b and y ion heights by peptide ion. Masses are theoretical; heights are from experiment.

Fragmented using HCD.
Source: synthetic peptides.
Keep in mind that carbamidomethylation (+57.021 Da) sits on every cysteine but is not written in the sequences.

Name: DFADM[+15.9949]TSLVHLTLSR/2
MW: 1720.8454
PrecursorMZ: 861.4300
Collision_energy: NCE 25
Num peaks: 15
262.151 187 y2
263.103 303 b2
375.235 191 y3
449.167 243 b4
476.283 453 y4
637.350 373 y11++
694.864 663 y12++
726.426 999 y6
730.382 686 y13++
803.917 337 y14++
825.494 467 y7
897.366 206 b8
996.434 207 b9
1025.610 304 y9
1126.658 541 y10

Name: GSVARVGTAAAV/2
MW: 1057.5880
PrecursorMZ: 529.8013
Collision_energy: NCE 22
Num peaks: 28
118.086 136 y1
145.061 9 b2
189.123 451 y2
244.129 22 b3
260.160 82 y3
314.182 1 b7++
315.166 31 b4
331.198 28 y4
364.706 3 b8++
400.225 122 b9++
408.240 2 y9++
432.245 21 y5
435.743 759 b10++
457.775 79 y10++
471.262 999 b11++
471.267 999 b5
489.267 22 y6
501.291 2 y11++
570.336 45 b6
588.335 19 y7
627.357 35 b7
728.405 31 b8
744.436 22 y8
799.442 91 b9
815.473 43 y9
870.479 286 b10
914.542 7 y10
941.516 143 b11

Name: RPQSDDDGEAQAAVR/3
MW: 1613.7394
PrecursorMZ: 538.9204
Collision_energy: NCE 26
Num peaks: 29
175.119 136 y1
254.161 165 b2
272.664 99 y5++
274.187 128 y2
308.182 272 y6++
345.224 438 y3
350.156 26 b6++
382.220 96 b3
407.670 67 b7++
416.262 999 y4
436.181 149 b8++
469.252 47 b4
500.702 634 b9++
516.241 26 y10++
536.221 348 b10++
544.320 895 y5
584.279 98 b5
600.250 124 b11++
615.357 744 y6
635.768 168 b12++
671.287 56 b13++
681.300 28 y13++
699.306 176 b6
744.400 68 y7
801.421 46 y8
814.333 271 b7
871.354 390 b8
1000.397 557 b9
1071.434 165 b10

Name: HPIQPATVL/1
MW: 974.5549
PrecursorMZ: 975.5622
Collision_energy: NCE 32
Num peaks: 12
235.119 808 b2
332.218 48 y3
348.203 287 b3
476.262 999 b4
500.308 694 y5
573.314 42 b5
628.366 271 y6
644.352 70 b6
741.451 34 y7
745.399 52 b7
838.503 132 y8
844.468 263 b8